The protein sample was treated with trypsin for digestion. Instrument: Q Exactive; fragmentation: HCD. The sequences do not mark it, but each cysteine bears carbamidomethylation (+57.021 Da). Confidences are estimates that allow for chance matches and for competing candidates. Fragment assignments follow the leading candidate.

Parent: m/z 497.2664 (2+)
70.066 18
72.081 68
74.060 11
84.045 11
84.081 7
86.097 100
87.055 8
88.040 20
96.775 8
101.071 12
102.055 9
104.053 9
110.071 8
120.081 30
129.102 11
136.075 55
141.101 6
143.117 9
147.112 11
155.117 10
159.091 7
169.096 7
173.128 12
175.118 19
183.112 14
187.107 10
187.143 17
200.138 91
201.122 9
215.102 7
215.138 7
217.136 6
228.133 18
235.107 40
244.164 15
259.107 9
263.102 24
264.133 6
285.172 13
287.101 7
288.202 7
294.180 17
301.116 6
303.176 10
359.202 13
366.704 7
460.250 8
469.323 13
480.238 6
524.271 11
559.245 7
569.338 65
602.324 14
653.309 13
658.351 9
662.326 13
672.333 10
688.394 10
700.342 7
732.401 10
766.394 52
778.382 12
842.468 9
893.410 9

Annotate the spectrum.
74.060: immonium T
84.045: immonium E-H2O
84.081: immonium K-NH3
86.097: immonium L/I
87.055: a(1)
102.055: immonium E
120.081: immonium F
129.102: y(1)-H2O
147.112: y(1)
200.138: a(2)
228.133: b(2)
294.180: y(2)
524.271: y(4)
653.309: y(5)
700.342: b(6)
766.394: y(6)

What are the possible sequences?
  NILETEFK (98%)

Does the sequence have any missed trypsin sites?
No missed sites.

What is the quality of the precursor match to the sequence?
The error is +0.4 ppm, given a calculated m/z of 497.2662.

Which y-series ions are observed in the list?
y1, y2, y4, y5 and y6.